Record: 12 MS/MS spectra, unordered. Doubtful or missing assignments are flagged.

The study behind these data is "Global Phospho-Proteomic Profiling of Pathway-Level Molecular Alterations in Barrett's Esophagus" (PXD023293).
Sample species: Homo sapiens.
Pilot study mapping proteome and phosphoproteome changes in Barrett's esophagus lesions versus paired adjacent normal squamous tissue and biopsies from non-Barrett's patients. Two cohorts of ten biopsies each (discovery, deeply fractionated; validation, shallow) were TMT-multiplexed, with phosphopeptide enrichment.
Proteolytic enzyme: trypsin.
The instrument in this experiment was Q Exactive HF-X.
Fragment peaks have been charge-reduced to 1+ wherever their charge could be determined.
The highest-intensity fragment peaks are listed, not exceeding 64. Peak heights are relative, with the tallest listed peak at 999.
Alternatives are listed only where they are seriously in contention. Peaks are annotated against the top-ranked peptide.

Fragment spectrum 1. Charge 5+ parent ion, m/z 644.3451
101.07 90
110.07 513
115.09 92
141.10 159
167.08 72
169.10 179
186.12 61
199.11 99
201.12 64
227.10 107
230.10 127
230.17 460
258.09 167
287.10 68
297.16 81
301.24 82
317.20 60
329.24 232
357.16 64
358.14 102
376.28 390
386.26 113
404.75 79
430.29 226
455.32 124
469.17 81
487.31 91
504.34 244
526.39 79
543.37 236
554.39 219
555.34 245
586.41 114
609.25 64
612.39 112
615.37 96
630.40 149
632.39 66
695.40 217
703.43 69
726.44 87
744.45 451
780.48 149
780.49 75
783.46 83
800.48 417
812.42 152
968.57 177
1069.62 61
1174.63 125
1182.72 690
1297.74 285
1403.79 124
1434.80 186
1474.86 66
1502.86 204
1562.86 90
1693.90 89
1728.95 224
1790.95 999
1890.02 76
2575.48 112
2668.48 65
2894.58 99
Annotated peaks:
1182.72 → y_8
110.07 → immonium H
230.17 → whole tag
744.45 → b_5
376.28 → y_1
543.37 → b_3
430.29 → b_2
630.40 → b_4
586.41 → y_3
612.39 → b_4-H2O
358.14 → internal GDNA
101.07 → immonium Q
726.44 → b_5-H2O
287.10 → internal GDN
357.16 → internal PMQ
317.20 → b_1
Candidate: (+229.16)-SLLSNVEGDNAVPMQHNNRPTQPLK(+229.16)
Estimated probability: 90%
Chemical formula: C132[13C]8H231N39[15N]2O43S
Source protein: Carbonic anhydrase 1 (CA1, P00915)
Precursor neutral mass: 3216.689 Da
Order not shown by the fragments: V6-N17, N18-Q22, P23-L24

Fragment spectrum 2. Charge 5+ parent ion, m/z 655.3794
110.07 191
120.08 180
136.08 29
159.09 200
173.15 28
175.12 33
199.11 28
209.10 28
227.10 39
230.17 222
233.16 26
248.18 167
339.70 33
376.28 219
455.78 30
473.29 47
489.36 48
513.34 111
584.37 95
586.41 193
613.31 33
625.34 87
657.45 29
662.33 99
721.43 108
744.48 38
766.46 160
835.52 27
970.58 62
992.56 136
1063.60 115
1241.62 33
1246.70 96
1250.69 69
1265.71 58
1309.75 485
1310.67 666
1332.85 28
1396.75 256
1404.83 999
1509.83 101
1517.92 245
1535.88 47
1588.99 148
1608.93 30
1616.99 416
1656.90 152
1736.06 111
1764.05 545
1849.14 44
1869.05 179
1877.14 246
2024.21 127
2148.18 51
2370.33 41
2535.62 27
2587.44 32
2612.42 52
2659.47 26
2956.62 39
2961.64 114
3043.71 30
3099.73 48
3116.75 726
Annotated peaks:
1404.83 → b_6
1764.05 → b_9
1616.99 → b_8
1396.75 → y_10
1877.14 → b_10
1517.92 → b_7
230.17 → whole tag
376.28 → y_1
159.09 → immonium W
586.41 → y_3
120.08 → immonium F
1869.05 → y_14
1656.90 → y_12
1588.99 → a_8
992.56 → y_7
2024.21 → b_11
1063.60 → y_8
1736.06 → a_9
1509.83 → y_11
625.34 → y_9++
489.36 → y_2
1849.14 → a_10
744.48 → y_5
657.45 → y_4
Candidate: (+229.16)-ESK(+229.16)K(+229.16)EDLVFIFWAPESAPLK(+229.16) + a sodium ion in place of a proton (+21.982 Da) (site open)
Estimated probability: 90%
Precursor neutral mass: 3271.861 Da

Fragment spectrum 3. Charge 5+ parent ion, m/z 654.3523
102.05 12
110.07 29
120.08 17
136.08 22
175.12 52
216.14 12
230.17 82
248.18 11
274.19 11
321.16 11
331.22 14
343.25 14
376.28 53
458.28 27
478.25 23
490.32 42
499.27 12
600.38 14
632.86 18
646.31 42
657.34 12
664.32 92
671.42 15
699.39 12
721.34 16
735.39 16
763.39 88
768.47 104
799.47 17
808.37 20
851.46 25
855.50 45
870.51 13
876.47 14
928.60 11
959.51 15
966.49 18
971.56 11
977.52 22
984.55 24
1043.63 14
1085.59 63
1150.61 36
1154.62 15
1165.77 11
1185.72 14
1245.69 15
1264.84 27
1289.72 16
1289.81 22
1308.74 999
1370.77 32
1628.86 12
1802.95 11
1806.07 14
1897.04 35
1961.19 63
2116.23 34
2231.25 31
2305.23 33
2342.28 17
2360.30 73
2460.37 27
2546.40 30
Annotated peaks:
230.17 → whole tag
2360.30 → y_13
376.28 → y_1
490.32 → y_2
2116.23 → y_11
2231.25 → y_12
2546.40 → y_15
478.25 → b_2
136.08 → immonium Y
808.37 → b_5
120.08 → immonium F
2342.28 → y_13-H2O
721.34 → b_4
331.22 → b_1
102.05 → immonium E
657.34 → b_4-CH4SO
Candidate: (+229.16)-TM(+15.99)QDSVEDFK(+229.16)TK(+229.16)YEEEINK(+229.16) as its M+1 isotope
Estimated probability: 90%
Chemical formula: C132[13C]16H236N28[15N]4O47S
Source protein: Keratin, type II cytoskeletal 4 (KRT4, P19013)
Precursor neutral mass: 3266.725 Da (M+1 peak)
Order not shown by the fragments: Q3-D4, F9-I17

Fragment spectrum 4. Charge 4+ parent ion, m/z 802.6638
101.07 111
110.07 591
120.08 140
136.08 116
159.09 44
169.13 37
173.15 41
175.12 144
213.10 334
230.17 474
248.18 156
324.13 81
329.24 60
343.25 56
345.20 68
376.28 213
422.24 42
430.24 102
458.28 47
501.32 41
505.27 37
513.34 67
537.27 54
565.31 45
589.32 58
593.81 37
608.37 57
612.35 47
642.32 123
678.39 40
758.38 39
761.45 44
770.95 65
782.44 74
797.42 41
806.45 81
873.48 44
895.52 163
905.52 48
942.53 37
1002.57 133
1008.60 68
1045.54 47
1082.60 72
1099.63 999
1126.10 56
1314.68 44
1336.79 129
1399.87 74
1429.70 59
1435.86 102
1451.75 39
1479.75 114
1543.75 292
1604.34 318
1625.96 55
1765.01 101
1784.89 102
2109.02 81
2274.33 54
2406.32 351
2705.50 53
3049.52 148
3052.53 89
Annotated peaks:
1099.63 → y_9
110.07 → immonium H
230.17 → whole tag
1543.75 → b_11
175.12 → y_1
1002.57 → y_8
136.08 → immonium Y
1479.75 → b_11-CH4SO
101.07 → immonium Q
1784.89 → b_13
324.13 → internal HAD
806.45 → y_6
1082.60 → y_9-NH3
345.20 → b_1
1429.70 → b_10
589.32 → b_3
537.27 → b_7++
905.52 → y_7
458.28 → b_2
565.31 → y_4
1314.68 → b_9
422.24 → internal PPVQ
678.39 → y_5
593.81 → b_8++
Candidate: (+229.16)-DLMLM(+15.99)SHLQDNIQHADPPVQILYNR as its M+1 isotope
Estimated probability: 95%
Chemical formula: C137[13C]4H225N38[15N]O42S2
Precursor neutral mass: 3206.626 Da (M+1 peak)
Order not shown by the fragments: L4-H7, I12-Q13, H14-D16, L22-N24

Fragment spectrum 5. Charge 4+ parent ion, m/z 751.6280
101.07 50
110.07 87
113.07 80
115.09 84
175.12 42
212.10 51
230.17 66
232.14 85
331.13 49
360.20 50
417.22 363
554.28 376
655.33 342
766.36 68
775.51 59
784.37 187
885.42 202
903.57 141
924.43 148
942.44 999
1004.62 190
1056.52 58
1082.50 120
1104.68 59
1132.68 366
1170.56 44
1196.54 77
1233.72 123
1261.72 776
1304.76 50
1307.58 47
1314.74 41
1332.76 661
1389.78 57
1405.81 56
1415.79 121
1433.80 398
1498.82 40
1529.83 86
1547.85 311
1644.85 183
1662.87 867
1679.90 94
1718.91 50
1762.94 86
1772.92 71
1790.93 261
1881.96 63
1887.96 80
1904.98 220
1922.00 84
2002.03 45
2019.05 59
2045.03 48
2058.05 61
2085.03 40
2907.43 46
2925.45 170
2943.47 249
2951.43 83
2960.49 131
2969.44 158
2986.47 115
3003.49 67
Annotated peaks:
942.44 → y_9
1662.87 → b_11
1261.72 → b_7
1332.76 → b_8
1433.80 → b_9
554.28 → y_5
1132.68 → b_6
417.22 → y_4
655.33 → y_6
1547.85 → b_10
1790.93 → b_12
885.42 → y_8
1004.62 → b_5
784.37 → y_7
1644.85 → b_11-H2O
924.43 → y_9-H2O
903.57 → b_4
1233.72 → a_7
1415.79 → b_9-H2O
110.07 → immonium H
1529.83 → b_10-H2O
1762.94 → a_12
232.14 → y_2
1887.96 → b_13-H2O
1196.54 → y_11-NH3
1772.92 → b_12-H2O
766.36 → y_7-H2O
3003.49 → parent
230.17 → whole tag
1104.68 → a_6
775.51 → b_3
1405.81 → a_9
101.07 → immonium Q
360.20 → y_3
1304.76 → a_8
331.13 → internal TND
2045.03 → b_14-NH3
175.12 → y_1
1314.74 → b_8-H2O
Candidate: (+229.16)-TSK(+229.16)QTQEATNDQN(+0.98)RGTETHGQGR
Estimated probability: 80%
Other contenders: anything else (prob. 20%)
Precursor neutral mass: 3002.483 Da

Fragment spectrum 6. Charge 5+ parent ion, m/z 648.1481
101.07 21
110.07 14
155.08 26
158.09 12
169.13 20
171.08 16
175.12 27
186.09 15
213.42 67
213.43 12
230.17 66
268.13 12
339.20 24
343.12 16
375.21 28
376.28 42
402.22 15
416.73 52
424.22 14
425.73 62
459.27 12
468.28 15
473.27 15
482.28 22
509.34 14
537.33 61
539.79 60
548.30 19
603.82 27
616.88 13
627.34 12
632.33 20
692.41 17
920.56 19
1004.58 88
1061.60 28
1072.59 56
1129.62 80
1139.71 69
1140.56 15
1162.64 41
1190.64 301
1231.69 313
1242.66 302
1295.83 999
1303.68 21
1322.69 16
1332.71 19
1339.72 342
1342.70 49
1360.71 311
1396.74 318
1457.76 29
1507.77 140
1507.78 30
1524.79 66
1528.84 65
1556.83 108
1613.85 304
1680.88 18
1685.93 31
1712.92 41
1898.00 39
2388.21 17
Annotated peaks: nothing assigned
Candidate: not identified
Precursor neutral mass: 3235.704 Da

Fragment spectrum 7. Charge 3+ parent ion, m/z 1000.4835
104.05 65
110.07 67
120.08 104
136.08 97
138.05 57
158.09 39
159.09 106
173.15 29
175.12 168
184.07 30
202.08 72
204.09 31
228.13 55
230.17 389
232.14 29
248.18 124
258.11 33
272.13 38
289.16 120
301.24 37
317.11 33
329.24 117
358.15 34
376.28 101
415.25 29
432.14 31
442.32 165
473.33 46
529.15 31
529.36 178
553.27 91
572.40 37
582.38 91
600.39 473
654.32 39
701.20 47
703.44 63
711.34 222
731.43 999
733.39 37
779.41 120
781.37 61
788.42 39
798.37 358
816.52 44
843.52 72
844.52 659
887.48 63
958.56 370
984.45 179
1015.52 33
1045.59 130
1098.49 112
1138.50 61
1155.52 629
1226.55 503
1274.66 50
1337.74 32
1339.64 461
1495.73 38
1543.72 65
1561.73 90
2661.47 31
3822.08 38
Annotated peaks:
731.43 → b_5
844.52 → b_6
1155.52 → y_11
1226.55 → y_12
600.39 → b_4
1339.64 → y_13
230.17 → whole tag
958.56 → b_7
798.37 → y_8
711.34 → y_7
984.45 → y_9
529.36 → b_3
175.12 → y_1
442.32 → b_2
1045.59 → b_8
289.16 → y_3
329.24 → b_1
1098.49 → y_10
159.09 → immonium W
136.08 → immonium Y
553.27 → y_5
582.38 → b_4-H2O
1561.73 → b_13
202.08 → internal NS
1543.72 → b_13-H2O
104.05 → immonium M
703.44 → a_5
1138.50 → y_11-NH3
228.13 → internal IN
1274.66 → b_10
816.52 → a_6
654.32 → y_6
158.09 → y_1-NH3
1495.73 → y_15
301.24 → a_1
572.40 → a_4
358.15 → internal GNW
317.11 → internal SND
432.14 → internal SNDD
184.07 → internal NS-H2O
232.14 → y_2
Candidate: (+229.16)-VLSAMINSNDDN(+0.98)GVLAGNWSGTYTGGR
Estimated probability: 90%
Chemical formula: C124[13C]4H200N35[15N]O45S
Source protein: Protein-glutamine gamma-glutamyltransferase E (TGM3, Q08188)
Precursor neutral mass: 2998.429 Da
Order not shown by the fragments: N9-D10, D11-N12, Y23-T24

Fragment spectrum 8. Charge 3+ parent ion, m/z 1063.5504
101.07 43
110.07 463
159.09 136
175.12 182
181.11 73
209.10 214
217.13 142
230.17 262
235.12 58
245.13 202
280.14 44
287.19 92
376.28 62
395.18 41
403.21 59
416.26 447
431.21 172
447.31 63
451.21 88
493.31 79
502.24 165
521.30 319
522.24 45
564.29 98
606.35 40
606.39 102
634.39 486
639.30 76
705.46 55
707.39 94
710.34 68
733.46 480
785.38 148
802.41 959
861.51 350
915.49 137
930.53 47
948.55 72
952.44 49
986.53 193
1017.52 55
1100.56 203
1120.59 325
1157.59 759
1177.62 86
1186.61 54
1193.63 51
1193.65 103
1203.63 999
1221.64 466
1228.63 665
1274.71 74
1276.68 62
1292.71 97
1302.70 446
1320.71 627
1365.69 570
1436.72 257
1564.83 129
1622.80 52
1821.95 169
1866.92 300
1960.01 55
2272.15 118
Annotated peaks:
1203.63 → b_10-H2O
802.41 → y_7
1157.59 → y_11
1228.63 → y_12
1320.71 → b_11
1365.69 → y_13
634.39 → b_4
733.46 → b_5
1221.64 → b_10
110.07 → immonium H
416.26 → y_3
1302.70 → b_11-H2O
861.51 → b_6
1120.59 → b_9
521.30 → b_3
1866.92 → y_17
230.17 → whole tag
1436.72 → y_14
209.10 → internal AH
1100.56 → y_10
245.13 → internal PF
986.53 → y_9
175.12 → y_1
431.21 → internal PFW
1821.95 → b_15
502.24 → internal PFWA
785.38 → y_7-NH3
217.13 → internal PF-CO
915.49 → y_8
159.09 → immonium W
1564.83 → b_13
2272.15 → b_20
1193.65 → a_10
606.39 → a_4
1292.71 → a_11
287.19 → b_1
493.31 → a_3
639.30 → internal PFWAH
181.11 → internal AH-CO
948.55 → b_7
710.34 → internal PFWAHA
235.12 → internal PH
705.46 → a_5
1622.80 → y_15
930.53 → b_7-H2O
280.14 → internal AHA
101.07 → immonium Q
395.18 → internal WAH
Candidate: (+229.16)-GPHLVQSDGTVPFWAHAGNAIPSSDQIR as its M+2 isotope
Estimated probability: 99%
Chemical formula: C139[13C]4H217N40[15N]O42
Source protein: Protein ERGIC-53 (LMAN1, P49257)
Precursor neutral mass: 3187.629 Da (M+2 peak)
Order not shown by the fragments: P2-H3, D8-G9, P12-F13, P22-D25, Q26-I27

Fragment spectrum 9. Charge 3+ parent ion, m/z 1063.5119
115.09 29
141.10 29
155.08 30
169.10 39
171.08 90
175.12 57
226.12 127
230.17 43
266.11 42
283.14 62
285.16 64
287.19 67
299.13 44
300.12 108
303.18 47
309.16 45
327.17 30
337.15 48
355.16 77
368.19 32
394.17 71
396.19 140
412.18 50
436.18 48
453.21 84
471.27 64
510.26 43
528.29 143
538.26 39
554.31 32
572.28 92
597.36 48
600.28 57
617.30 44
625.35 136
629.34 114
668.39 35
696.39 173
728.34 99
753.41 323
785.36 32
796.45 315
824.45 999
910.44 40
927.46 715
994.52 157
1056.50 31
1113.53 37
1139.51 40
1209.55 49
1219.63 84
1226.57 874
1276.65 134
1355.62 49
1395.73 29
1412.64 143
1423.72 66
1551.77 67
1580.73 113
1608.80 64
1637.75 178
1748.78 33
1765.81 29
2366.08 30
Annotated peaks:
824.45 → b_8
1226.57 → y_13
927.46 → y_10
753.41 → b_7
796.45 → a_8
1637.75 → y_18
696.39 → b_6
994.52 → b_10
1412.64 → y_15
528.29 → y_6
396.19 → internal P(+15.99)GPQ
625.35 → b_5
1276.65 → b_13
226.12 → internal PQ
629.34 → y_7
1580.73 → y_17
300.12 → internal GEP(+15.99)
171.08 → internal P(+15.99)G
453.21 → internal P(+15.99)GPQG
1219.63 → b_12
355.16 → internal PAGE
1551.77 → b_15
287.19 → b_1
1423.72 → b_14
471.27 → y_5
1608.80 → b_16
283.14 → internal GPQ
175.12 → y_1
600.28 → internal P(+15.99)GPQGF
1209.55 → y_13-NH3
1355.62 → y_14
597.36 → a_5
303.18 → y_3
299.13 → internal P(+15.99)GQ
230.17 → whole tag
910.44 → y_10-NH3
169.10 → internal PA
1113.53 → y_12
668.39 → a_6
1748.78 → y_19-NH3
554.31 → b_4
1056.50 → y_11
155.08 → internal GP
327.17 → internal TGPA
1395.73 → a_14
141.10 → internal PA-CO
1765.81 → y_19
Candidate: (+229.16)-GPP(+15.99)GAAGAP(+15.99)GPQGFQGPAGEP(+15.99)GEP(+15.99)GQTGPAGAR
Estimated probability: 70%
Other contenders: anything else (prob. 30%)
Precursor neutral mass: 3187.514 Da

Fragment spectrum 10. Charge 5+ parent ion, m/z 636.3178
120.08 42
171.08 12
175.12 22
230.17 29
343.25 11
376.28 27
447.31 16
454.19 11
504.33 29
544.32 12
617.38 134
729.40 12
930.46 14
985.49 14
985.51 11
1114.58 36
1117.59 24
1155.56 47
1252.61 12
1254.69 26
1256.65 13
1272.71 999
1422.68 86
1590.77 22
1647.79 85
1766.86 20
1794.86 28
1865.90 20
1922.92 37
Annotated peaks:
617.38 → y_4
1422.68 → b_13
1647.79 → b_16
1155.56 → b_10
120.08 → immonium F
1922.92 → b_19
504.33 → y_3
230.17 → whole tag
1794.86 → b_17
376.28 → y_1
1590.77 → b_15
1865.90 → b_18
1766.86 → a_17
447.31 → y_2
985.49 → b_8
1252.61 → b_11
454.19 → internal PP(+15.99)GAD
Candidate: (+229.16)-GAP(+15.99)GDRGEP(+15.99)GPP(+15.99)GPAGFAGPP(+15.99)GADGQP(+15.99)GAK(+229.16)
Estimated probability: 30%
Other contenders: anything else (prob. 70%)
Precursor neutral mass: 3176.553 Da

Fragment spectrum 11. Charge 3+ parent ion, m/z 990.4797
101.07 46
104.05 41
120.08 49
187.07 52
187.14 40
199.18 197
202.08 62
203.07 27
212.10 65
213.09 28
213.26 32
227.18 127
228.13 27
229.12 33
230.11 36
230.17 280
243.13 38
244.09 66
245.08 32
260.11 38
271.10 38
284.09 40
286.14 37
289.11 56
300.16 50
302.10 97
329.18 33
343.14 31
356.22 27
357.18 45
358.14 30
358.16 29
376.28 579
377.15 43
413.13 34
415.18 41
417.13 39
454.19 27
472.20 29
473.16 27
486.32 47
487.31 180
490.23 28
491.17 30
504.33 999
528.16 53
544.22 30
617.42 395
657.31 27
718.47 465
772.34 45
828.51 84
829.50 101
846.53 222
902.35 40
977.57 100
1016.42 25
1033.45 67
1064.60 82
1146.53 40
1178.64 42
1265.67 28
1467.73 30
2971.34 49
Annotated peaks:
504.33 → y_2
376.28 → y_1
718.47 → y_4
617.42 → y_3
230.17 → whole tag
846.53 → y_5
199.18 → a_2
487.31 → y_2-NH3
227.18 → b_2
829.50 → y_5-NH3
977.57 → y_6
302.10 → internal EDG
828.51 → y_5-H2O
1064.60 → y_7
1033.45 → b_9
244.09 → internal GDA
212.10 → internal QT-H2O
202.08 → internal SN
289.11 → internal SSN
187.07 → internal GE
300.16 → internal DAL
120.08 → immonium F
486.32 → y_2-H2O
101.07 → immonium Q
772.34 → b_7
357.18 → internal LGDA
377.15 → internal DFN
1178.64 → y_8
104.05 → immonium M
415.18 → internal LEDG
284.09 → internal EDG-H2O
1146.53 → b_10
417.13 → internal DGED
243.13 → internal LE
260.11 → internal MQ
271.10 → internal SSN-H2O
286.14 → internal LGD
230.11 → internal QT
229.12 → internal LD
245.08 → internal ED
1467.73 → y_11
358.16 → internal LED
1265.67 → y_9
490.23 → internal DFNL
356.22 → b_3
203.07 → internal DS
657.31 → b_6
228.13 → internal NL
1016.42 → b_9-NH3
Candidate: LLEDGEDFNLGDALDSSNSMQTIQK(+229.16)
Estimated probability: 99%
Chemical formula: C122[13C]4H202N31[15N]O48S
Source protein: Keratin, type I cytoskeletal 18 (KRT18, P05783)
Precursor neutral mass: 2968.417 Da
Order not shown by the fragments: D4-E6, F8-N9, G11-L14, D15-S16

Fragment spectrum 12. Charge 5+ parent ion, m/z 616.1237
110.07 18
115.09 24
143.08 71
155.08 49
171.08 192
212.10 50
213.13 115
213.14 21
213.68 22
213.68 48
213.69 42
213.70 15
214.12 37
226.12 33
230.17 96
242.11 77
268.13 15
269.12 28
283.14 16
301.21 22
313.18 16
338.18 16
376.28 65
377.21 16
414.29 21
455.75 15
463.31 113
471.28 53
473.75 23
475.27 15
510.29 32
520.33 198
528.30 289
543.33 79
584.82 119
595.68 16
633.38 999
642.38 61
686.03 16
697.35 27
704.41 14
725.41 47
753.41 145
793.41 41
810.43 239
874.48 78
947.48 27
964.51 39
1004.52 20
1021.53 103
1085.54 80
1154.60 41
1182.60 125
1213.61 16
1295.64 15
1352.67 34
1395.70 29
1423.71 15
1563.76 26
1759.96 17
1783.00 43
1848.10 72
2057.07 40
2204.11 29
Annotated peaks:
633.38 → y_4
528.30 → b_4
810.43 → b_7
520.33 → y_3
171.08 → internal P(+15.99)G
753.41 → b_6
463.31 → y_2
1021.53 → b_10
230.17 → whole tag
874.48 → y_7
242.11 → internal PSG
143.08 → internal P(+15.99)G-CO
376.28 → y_1
642.38 → internal P(+15.99)K(+229.16)GN
471.28 → b_3
212.10 → internal GPG
155.08 → internal GP
725.41 → a_6
793.41 → b_7-NH3
964.51 → b_9
226.12 → internal PQ
510.29 → b_4-H2O
1395.70 → y_26++
269.12 → internal GPGG
947.48 → b_9-NH3
1213.61 → b_12-H2O
686.03 → y_17+++
283.14 → internal GPQ
268.13 → internal GPP(+15.99)
704.41 → y_5
Candidate: (+229.16)-GPSGPQGPGGPP(+15.99)GP(+15.99)K(+229.16)GNSGEP(+15.99)GAP(+15.99)GSK(+229.16)
Estimated probability: 45%
Other contenders: (+229.16)-GPSGPQGPGGP(+15.99)P(+15.99)GPK(+229.16)GNSGEP(+15.99)GAP(+15.99)GSK(+229.16) (prob. 25%); anything else (prob. 30%)
Localization is not certain.
Precursor neutral mass: 3075.582 Da